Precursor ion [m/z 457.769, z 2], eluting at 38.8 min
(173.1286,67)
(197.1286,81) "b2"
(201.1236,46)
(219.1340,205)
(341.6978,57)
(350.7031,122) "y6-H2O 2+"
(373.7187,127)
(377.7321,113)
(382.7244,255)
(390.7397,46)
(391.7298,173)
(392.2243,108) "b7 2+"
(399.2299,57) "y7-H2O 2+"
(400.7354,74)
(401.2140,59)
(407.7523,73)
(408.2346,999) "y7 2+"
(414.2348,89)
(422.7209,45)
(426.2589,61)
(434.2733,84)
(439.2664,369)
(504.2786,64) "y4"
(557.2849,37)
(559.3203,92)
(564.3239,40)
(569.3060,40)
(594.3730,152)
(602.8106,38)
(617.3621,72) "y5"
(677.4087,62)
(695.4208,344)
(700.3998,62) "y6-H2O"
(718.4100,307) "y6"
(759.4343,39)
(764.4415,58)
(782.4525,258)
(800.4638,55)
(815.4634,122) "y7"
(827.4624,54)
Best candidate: VPTLRSEL
Posterior probability: 99%
Alternative assignments: n/a
Intensity explained: 38%
Cleavages seen: 5 of 7
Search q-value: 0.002
Measured neutral mass: 913.523 Da
Residues the ladder does not order: R5-E7
Looks chimeric with: LPRGGLTSI (2+), giving y2 = 219.1340, b6 = 594.3730, b7 = 695.4208, b8 = 782.4525, y8 = 800.4638

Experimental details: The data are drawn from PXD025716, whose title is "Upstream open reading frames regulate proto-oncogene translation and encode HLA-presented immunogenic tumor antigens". Taxonomy: Homo sapiens. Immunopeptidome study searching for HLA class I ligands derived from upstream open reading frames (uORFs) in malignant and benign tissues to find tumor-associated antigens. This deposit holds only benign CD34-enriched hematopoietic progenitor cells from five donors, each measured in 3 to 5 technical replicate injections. Conditions of this sample: material: CD34-enriched hematopoietic progenitor cells from mobilized blood; clinical group: benign (no hematological malignancy); extract: HLA class I peptides (W6/32 immunoaffinity); method: nano-LC-MS/MS, Orbitrap Fusion Lumos, CID, positive. Digestion: none; peptides measured without protease treatment. Ions fragmented via CID.